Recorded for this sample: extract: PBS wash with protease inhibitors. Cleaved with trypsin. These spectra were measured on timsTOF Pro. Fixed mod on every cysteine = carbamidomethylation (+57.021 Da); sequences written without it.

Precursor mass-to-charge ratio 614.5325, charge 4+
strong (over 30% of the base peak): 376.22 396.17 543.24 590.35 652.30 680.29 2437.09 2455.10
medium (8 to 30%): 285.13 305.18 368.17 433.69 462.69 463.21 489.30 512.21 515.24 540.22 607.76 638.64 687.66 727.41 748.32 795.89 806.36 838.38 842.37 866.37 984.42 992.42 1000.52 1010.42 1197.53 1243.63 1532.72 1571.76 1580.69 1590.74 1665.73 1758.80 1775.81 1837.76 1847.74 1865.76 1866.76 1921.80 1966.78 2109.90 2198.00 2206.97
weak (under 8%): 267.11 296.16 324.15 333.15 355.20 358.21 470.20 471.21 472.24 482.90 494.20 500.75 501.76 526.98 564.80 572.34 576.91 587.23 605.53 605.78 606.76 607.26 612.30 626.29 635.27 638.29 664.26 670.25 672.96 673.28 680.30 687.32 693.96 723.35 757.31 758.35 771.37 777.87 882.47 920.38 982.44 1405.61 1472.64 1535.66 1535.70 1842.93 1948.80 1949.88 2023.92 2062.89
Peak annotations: 305.18 [y_3 +GTK], 376.22 [y_4 +A], 489.30 [y_5 +I], 590.35 [y_6 +T], 727.41 [y_7 +H], 472.24 [y_9²⁺ +SE], 1000.52 [y_10 +G], 500.75 [y_10²⁺], 564.80 [y_11²⁺ +K], 1243.63 [y_12 +D], 723.35 [y_14²⁺ +SD], 1532.72 [y_15 +S], 1775.81 [y_17 +WG], 638.29 [y_18³⁺ +H], 687.32 [y_19³⁺ +F], 396.17 [b_3 +(pyro)-QFH], 543.24 [b_4 +F], 680.29 [b_5 +H], 866.37 [b_6 +W], 433.69 [b_6²⁺], 1010.42 [b_8 +GS], 606.76 [b_10²⁺ +SD], 664.26 [b_11²⁺ +D], 576.91 [b_15³⁺], 1865.76 [b_16 +H], 1966.78 [b_17 +T], 358.21 [y_4-H2O], 572.34 [y_6-H2O], 355.20 [y_7-H2O²⁺], 758.35 [y_15-NH3²⁺], 1758.80 [y_17-NH3], 992.42 [b_8-H2O], 540.22 [b_9-H2O²⁺], 1847.74 [b_16-H2O], 1948.80 [b_17-H2O], 2062.89 [b_18-NH3], 368.17 [a_3], 515.24 [a_4], 652.30 [a_5], 838.38 [a_6], 1837.76 [a_16], 2455.10 [precursor], 285.13 [internal FH], 324.15 [internal HW], 607.26 [b_10²⁺ M+1], 607.76 [b_10²⁺ M+2], 1866.76 [b_16 M+1]
Candidate: (pyro)-QFHFHWGSSDDKGSEHTIAGTK
Probability correct: 0.99
Modified residues: cyclisation to pyroglutamate on the N-terminus; Molecular formula: C109H151N31O35; Calculated monoisotopic mass: 2454.0989 Da; Mass error: +0.8 ppm; Intensity explained: 64%; Bonds covered: 15 of 21; Precursor neutral mass: 2454.101 Da